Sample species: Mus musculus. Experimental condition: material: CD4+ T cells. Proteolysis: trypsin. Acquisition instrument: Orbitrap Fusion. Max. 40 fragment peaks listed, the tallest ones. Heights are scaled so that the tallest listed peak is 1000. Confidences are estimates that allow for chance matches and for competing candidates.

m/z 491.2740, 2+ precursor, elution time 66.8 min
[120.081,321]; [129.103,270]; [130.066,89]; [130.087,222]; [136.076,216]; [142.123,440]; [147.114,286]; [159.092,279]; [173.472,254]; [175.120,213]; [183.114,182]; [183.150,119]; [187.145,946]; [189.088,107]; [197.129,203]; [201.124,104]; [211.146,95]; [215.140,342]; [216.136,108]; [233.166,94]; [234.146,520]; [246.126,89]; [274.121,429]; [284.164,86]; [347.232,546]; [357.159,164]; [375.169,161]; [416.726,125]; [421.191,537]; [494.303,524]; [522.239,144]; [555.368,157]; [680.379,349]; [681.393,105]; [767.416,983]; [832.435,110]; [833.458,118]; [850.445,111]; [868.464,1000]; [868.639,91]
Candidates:
1. ITSWFLSK, 0.99
Molecular formula: C48H72N10O12
Theoretical neutral mass: 980.5331 Da
Matched intensity: 80%
Backbone bonds with an ion: 7 of 7
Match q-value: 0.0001
Source protein: Phosphatidylinositol 3,4,5-trisphosphate 5-phosphatase 1 (Inpp5d, Q9ES52)
Protein positions: 425-432
Protein's organism: Mus musculus
Precursor neutral mass: 980.533 Da
Order taken from the database: none
Annotated peaks: immonium F (120.081) | y1-H2O (129.103) | y1-NH3 (130.087) | y1 (147.114) | immonium W (159.092) | int(LS-H2O) (183.114) | a2 (187.145) | int(TS) (189.088) | b2-H2O (197.129) | int(LS) (201.124) | b2 (215.140) | y2-H2O (216.136) | y2 (234.146) | int(SW-CO) (246.126) | int(SW) (274.121) | b3-H2O (284.164) | y3 (347.232) | int(TSW-H2O) (357.159) | int(TSW) (375.169) | int(SWF) (421.191) | y4 (494.303) | int(TSWF) (522.239) | y5 (680.379) | y6 (767.416) | y7-H2O (850.445) | y7 (868.464)